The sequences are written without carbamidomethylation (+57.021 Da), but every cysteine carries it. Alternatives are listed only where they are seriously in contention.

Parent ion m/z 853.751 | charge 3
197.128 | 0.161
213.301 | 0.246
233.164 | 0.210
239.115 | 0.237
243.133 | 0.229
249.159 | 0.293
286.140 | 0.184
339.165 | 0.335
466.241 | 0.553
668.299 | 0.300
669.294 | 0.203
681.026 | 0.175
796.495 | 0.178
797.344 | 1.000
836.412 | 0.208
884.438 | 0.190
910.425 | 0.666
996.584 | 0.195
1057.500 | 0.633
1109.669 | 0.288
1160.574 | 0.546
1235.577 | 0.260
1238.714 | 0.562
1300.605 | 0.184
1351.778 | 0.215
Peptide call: YLDLRPVTSDVDGAFLESDFGSR (probable, 90%)
PTMs: none
Elemental formula: C113H171N29O39
Monoisotopic mass: 2558.2289 Da
Backbone bonds with an ion: 7 of 22
Observed mass: 2558.231 Da
Residues the ladder does not order: Y1-D10, D12-A14, S18-D19, F20-R23
Identified fragments: 197.128 internal PV, 243.133 internal LE, 249.159 a2, 466.241 y4, 668.299 y6, 797.344 y7, 910.425 y8, 1057.500 y9, 1160.574 b10, 1300.605 y12

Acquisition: This one is from Microbacterium sp. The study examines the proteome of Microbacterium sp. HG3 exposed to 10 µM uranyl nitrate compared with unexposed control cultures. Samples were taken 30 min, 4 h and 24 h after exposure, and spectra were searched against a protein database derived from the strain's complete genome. The proteins were cleaved with trypsin. Measured on Q Exactive HF.